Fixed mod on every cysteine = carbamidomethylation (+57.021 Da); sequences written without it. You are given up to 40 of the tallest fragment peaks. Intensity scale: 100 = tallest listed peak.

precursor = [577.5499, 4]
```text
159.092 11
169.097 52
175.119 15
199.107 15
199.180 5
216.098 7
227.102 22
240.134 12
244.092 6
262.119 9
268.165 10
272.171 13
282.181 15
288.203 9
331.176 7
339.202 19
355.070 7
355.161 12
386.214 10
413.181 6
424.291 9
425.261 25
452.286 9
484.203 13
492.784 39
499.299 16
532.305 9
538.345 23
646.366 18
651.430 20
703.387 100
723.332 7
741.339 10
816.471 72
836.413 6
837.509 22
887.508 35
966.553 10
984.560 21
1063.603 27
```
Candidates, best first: {"EKPEQELFNEPEWLIHLR": "99%"}
PTMs: none
Molecular formula: C106H159N27O31
Calculated monoisotopic mass: 2306.1695 Da
Precursor error: +0.4 ppm
Bond coverage: 9 of 17
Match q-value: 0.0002
Protein match: Protein transport protein sec16 (sec16a, A0A8C4E789)
Residues whose order the peaks leave open: E1-E6, L7-E10
Annotated peaks: b3-H2O++ (169.097); y8 (1063.603); y3 (425.261); y4 (538.345); y6 (837.509); y5 (651.430); y1 (175.119); int(PEQE) (484.203); b2-H2O (240.134); int(PEQ) (355.161); immonium W (159.092); y7 (966.553); b6 (741.339); y2 (288.203); y8++ (532.305); b6-H2O (723.332); b7-H2O (836.413); int(PEW) (413.181)

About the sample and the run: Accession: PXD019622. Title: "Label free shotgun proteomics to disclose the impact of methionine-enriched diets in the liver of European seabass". The sample analysed here came from Dicentrarchus labrax. Conditions of this sample: material: liver; time: 85 days of feeding. The protein sample was treated with trypsin for digestion. Analysis was carried out on Q Exactive.